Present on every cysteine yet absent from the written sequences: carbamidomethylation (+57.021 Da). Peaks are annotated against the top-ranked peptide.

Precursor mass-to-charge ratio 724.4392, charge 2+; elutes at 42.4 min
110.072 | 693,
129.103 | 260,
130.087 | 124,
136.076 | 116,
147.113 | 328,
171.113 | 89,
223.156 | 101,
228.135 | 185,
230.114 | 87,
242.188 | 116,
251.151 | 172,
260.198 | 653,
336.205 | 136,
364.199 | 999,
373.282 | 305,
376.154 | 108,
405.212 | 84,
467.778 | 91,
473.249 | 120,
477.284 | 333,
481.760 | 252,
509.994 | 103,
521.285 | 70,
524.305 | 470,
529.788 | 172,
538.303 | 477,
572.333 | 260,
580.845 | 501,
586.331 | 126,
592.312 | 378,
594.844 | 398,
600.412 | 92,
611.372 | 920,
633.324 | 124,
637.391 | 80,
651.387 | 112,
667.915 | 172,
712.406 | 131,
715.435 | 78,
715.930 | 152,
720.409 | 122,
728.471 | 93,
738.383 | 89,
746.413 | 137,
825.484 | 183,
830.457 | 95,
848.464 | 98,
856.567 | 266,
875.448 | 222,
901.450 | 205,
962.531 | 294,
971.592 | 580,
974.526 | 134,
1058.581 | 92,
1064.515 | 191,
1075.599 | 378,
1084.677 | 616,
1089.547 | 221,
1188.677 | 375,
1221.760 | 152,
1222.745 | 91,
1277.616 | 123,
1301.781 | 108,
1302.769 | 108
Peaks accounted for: y1 = 147.113, y2 = 260.198, y3 = 373.282, y5 = 600.412, y6 = 728.471, y7 = 856.567, y8 = 971.592, y9 = 1084.677, y10(2+) = 611.372, y11(2+) = 667.915, b3 = 364.199, b4 = 477.284, b5 = 592.312, b6 = 720.409, b7 = 848.464, b8(2+) = 481.760, b9 = 1075.599, b9(2+) = 538.303, b10 = 1188.677, b10(2+) = 594.844, b11(2+) = 651.387, y1-18 = 129.103, y1-17 = 130.087, y2-18 = 242.188, b7-18 = 830.457, b8-17(2+) = 473.249, b9-17 = 1058.581, b9-17(2+) = 529.788, b10-17(2+) = 586.331, a3 = 336.205, p-18(2+) = 715.435, p-17(2+) = 715.930, internal-IH-28 = 223.156, internal-NI = 228.135, internal-IH = 251.151, immonium H = 110.072
Proposed sequence: [Acetyl]-AIHLDKQNIILK, 0.99
Modifications: acetylation on the N-terminus; Elemental formula: C66H114N18O18; Calculated mass: 1446.8558 Da; Explained intensity: 70%; Backbone bonds with an ion: 11 of 11; Protein match: Cilia- and flagella-associated protein 47 (CFAP47, Q6ZTR5); Protein positions: 1427-1438; Order not fixed by the main ion series: none

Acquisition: The sample under study is from Homo sapiens. Fragmentation | HCD.